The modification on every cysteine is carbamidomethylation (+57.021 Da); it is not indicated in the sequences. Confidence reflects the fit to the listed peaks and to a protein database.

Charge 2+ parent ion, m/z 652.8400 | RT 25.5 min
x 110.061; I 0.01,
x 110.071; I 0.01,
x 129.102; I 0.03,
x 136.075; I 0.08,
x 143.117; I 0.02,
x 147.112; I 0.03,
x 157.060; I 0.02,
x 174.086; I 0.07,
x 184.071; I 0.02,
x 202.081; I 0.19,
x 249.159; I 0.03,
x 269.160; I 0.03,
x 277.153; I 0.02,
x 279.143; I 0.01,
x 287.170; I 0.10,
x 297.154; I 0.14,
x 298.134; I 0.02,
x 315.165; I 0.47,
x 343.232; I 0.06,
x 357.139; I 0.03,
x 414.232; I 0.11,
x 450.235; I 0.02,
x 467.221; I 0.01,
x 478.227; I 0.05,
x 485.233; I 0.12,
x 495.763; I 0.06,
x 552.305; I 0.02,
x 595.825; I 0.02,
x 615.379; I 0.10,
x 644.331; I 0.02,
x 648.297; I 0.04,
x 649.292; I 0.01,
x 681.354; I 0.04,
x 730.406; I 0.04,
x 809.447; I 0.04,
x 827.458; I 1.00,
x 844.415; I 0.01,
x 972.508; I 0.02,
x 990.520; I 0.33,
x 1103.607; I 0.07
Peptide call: NSLYPDGSKPVK, confident
PTMs: none | Calculated mass: 1303.6772 Da | Error: -9.0 ppm | Intensity explained: 93% | Bonds covered: 8 of 11 | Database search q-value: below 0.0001 | Source protein: Transgelin (TAGLN, Q01995) | Protein's organism: Homo sapiens | Specificity: one end was not made by the enzyme
Ion assignments:
mz,ion
827.46,y8
315.17,b3
990.52,y9
202.08,b2
297.15,b3-H2O
485.23,internal PDGSK
414.23,y8++
287.17,a3
615.38,y6
136.08,Y immonium
1103.61,y10
174.09,a2
495.76,y9++
343.23,y3
478.23,b4
809.45,y8-H2O
730.41,y7
357.14,internal PDGS
249.16,internal LY-CO
147.11,y1
129.10,y1-H2O
644.33,prec-NH3++
184.07,b2-H2O
277.15,internal LY
972.51,y9-H2O
450.24,a4
552.31,y10++
595.83,y11++

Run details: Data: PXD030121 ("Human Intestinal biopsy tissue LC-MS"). The sample was sourced from Homo sapiens. Enzymatic digestion was performed using trypsin. MS instrument: Orbitrap Exploris 480 | fragmentation: HCD.